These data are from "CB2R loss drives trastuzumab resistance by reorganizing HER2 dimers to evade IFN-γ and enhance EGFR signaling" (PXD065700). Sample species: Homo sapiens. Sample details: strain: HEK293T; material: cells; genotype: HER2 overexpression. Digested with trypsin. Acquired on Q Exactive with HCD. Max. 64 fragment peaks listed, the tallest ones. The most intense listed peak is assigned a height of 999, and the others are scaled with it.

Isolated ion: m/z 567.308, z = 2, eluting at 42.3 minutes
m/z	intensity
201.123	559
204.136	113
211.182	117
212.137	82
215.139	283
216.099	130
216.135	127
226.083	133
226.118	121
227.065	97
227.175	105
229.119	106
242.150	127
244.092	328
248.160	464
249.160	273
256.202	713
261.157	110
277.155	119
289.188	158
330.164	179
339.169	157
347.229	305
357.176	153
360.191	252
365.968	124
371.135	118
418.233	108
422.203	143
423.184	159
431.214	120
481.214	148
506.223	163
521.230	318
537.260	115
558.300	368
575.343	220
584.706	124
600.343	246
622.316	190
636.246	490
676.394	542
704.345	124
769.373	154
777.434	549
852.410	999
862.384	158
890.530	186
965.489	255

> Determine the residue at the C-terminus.
Lysine, i.e. K.

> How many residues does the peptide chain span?
A total of 10 residues.

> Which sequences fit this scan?
QDLTTLDVTK
Confidence in the match: 99%

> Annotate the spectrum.
y7 777.434
y6 676.394
y2 248.160
parent-H2O²⁺ 558.300
b2 244.092
y3 347.229
y5 575.343
y8 890.530
DLT internal 330.164
b3-H2O 339.169
b7-H2O 769.373
b3 357.176
b2-H2O 226.083
a2 216.099
DLTT internal 431.214
b2-NH3 227.065

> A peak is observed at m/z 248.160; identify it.
The signal at m/z 248.160 corresponds to y2, namely the last 2 residues (TK), charge 1+.

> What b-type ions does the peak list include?
b2 and b3.

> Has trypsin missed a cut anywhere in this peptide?
Count: 0.